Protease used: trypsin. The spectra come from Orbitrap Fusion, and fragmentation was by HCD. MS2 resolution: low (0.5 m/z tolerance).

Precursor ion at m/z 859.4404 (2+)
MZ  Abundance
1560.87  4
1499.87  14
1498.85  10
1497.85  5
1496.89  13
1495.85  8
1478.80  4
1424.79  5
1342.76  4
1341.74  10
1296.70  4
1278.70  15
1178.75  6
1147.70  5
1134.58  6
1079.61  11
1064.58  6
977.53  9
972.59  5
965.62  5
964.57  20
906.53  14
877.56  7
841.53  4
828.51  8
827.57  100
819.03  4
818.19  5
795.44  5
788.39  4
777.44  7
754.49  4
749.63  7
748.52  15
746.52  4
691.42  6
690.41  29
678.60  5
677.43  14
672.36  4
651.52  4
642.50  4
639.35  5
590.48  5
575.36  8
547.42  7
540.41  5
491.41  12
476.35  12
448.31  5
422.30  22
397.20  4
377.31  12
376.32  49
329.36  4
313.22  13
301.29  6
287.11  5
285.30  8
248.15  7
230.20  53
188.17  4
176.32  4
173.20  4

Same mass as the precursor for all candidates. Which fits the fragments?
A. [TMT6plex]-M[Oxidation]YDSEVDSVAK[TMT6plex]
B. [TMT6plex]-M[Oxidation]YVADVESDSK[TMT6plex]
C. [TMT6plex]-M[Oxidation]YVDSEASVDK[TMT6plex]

[TMT6plex]-M[Oxidation]YVDSEASVDK[TMT6plex] (C). b and y ions matched in the spectrum: 7 for A, 8 for B and 14 for C.

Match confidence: near certain, 99%
Fragment annotation:
376.32 → y1
377.31 → b1
491.41 → y2
590.48 → y3
639.35 → b3
677.43 → y4
678.60 → y4 13C
748.52 → y5
749.63 → y5 13C
754.49 → b4
841.53 → b5
877.56 → y6
964.57 → y7
965.62 → y7 13C
1079.61 → y8
1178.75 → y9
1341.74 → y10